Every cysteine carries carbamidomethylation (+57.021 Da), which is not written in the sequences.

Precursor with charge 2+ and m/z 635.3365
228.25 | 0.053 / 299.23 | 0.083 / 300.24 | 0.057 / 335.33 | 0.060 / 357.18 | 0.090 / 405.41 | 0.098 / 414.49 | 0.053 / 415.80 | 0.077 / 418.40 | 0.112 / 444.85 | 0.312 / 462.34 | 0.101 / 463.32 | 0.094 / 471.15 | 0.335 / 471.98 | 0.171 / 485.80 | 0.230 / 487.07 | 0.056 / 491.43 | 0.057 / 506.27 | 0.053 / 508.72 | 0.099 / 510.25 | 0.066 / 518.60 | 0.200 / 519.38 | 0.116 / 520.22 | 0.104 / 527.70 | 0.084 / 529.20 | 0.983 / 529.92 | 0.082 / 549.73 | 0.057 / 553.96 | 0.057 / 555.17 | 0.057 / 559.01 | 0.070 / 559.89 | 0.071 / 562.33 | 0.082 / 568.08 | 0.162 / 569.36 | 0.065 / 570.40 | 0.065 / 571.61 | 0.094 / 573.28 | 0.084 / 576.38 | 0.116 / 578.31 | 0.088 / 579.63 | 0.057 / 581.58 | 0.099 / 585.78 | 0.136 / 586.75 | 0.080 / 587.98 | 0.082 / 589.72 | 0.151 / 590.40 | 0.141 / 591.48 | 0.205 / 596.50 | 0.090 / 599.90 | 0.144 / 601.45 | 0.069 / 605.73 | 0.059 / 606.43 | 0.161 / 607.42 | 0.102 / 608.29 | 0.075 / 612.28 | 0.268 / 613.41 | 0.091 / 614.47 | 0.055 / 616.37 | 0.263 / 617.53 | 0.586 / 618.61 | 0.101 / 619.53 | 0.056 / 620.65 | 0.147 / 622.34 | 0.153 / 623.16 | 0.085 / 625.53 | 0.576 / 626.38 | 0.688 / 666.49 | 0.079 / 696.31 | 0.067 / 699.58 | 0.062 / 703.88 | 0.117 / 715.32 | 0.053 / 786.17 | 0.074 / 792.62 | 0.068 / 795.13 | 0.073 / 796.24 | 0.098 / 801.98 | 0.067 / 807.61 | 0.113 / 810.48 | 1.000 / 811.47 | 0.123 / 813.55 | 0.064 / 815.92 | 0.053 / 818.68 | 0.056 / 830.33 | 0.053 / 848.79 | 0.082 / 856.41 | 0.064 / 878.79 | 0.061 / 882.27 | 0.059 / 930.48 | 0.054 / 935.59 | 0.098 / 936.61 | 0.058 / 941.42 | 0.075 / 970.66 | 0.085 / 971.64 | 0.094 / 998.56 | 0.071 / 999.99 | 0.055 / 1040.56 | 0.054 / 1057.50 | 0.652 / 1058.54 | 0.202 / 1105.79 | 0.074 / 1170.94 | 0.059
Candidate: VISCPHLGASTK
Assignment confidence: confident
Modified residues: only the fixed ones; Formula: C54H92N16O17S; Precursor mass error: +2.9 ppm; Explained intensity: 35%; Bonds covered: 8 of 11; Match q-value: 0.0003; Residues the ladder does not order: G8-A9, S10-K12
Fragment matches: 810.48 -> y8, 529.20 -> y10++ or a5, 626.38 -> precursor-H2O++, 1057.50 -> y10, 485.80 -> y9++, 1058.54 -> y10 M+1, 585.78 -> y11++, 811.47 -> y8 M+1, 576.38 -> y6, 807.61 -> b7, 935.59 -> b9, 357.18 -> y7++, 970.66 -> y9, 696.31 -> y7-NH3, 335.33 -> y3, 936.61 -> b9 M+1, 1040.56 -> y10-NH3

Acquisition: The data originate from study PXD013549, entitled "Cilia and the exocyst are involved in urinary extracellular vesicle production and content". The origin of the sample is Canis lupus familiaris. Recorded for this sample: strain: MDCK; material: extracellular vesicles from conditioned medium; medium: MEM with 5% exosome-depleted FBS; extract: ultracentrifugation pellet, tryptic digest. enzyme=trypsin. Data acquired on LTQ Orbitrap Elite. Expect fragment mass errors of up to 0.5 m/z.